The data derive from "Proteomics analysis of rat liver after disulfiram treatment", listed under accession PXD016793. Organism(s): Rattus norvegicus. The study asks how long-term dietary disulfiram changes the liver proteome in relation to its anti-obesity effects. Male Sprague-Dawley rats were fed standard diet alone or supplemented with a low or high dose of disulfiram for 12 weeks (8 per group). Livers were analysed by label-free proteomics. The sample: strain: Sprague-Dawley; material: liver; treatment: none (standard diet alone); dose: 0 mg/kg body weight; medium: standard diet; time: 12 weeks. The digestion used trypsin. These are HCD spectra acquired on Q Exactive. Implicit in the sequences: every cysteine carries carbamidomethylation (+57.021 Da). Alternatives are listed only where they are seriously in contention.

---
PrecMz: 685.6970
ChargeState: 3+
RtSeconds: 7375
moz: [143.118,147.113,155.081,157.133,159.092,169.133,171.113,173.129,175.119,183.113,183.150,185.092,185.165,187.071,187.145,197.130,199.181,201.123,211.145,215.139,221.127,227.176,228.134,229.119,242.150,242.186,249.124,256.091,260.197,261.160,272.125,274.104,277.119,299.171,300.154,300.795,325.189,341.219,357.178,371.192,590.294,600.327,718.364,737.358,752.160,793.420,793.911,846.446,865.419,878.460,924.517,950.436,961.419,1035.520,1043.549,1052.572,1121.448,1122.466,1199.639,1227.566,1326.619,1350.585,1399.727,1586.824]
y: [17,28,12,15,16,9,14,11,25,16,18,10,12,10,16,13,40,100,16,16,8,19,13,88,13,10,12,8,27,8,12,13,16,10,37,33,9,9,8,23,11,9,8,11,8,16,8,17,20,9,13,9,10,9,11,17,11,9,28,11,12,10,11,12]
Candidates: {"VEAAVGESLFQEAHEVVLK": "99%"}
PTMs: none | Calculated monoisotopic mass: 2054.0684 Da | Precursor mass error: +0.4 ppm | Intensity explained: 45% | Cleavages seen: 9 of 18 | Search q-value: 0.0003 | Protein: glutathione transferase (Gstt3, A0A8I6GKZ0) | Taxon: Rattus norvegicus | Neutral mass: 2054.069 Da
Explained peaks:
201.123: a2
229.119: b2
300.154: b3
147.113: y1
1199.639: y10
260.197: y2
371.192: b4
1052.572: y9
793.420: y14^2
242.150: internal AAV
924.517: y8
274.104: internal GES
228.134: internal AVG
272.125: internal EAA
242.186: y2-H2O
299.171: internal AAVG
600.327: y10^2
878.460: y16^2
357.178: internal AVGE
256.091: internal GES-H2O